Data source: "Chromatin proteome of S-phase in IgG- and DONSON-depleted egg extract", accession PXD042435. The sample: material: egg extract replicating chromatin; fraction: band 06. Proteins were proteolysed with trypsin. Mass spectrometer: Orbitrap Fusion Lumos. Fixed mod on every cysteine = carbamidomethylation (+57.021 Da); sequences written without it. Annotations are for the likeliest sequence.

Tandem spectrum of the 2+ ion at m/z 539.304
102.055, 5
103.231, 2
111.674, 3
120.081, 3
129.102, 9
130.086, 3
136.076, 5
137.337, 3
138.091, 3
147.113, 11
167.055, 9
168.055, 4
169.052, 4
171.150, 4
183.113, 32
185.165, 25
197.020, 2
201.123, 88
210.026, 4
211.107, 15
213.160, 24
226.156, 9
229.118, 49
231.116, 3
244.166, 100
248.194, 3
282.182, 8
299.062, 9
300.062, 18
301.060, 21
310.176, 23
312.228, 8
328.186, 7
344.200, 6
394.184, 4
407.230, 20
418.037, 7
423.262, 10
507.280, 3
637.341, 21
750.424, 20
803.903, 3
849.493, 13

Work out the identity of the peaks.
147.113: y_1 +K; 244.166: y_2 +P; 407.230: y_3 +Y; 637.341: y_5 +VM; 750.424: y_6 +L; 849.493: y_7 +V; 229.118: b_2 +EV; 328.186: b_3 +V; 129.102: y_1-H2O; 130.086: y_1-NH3; 226.156: y_2-H2O; 211.107: b_2-H2O; 310.176: b_3-H2O; 423.262: b_4-H2O; 102.055: a_1; 201.123: a_2; 185.165: int(VL-CO); 213.160: int(VL); 231.116: int(VM); 312.228: int(VVL); 344.200: int(LVM); 136.076: immonium Y

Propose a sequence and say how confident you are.
* EVVLVMYPK	confident

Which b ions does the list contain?
b2 and b3.

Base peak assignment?
The identity of the m/z 244.166 peak is y_2: the last 2 residues (PK), charge 1+.

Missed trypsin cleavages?
Zero missed sites.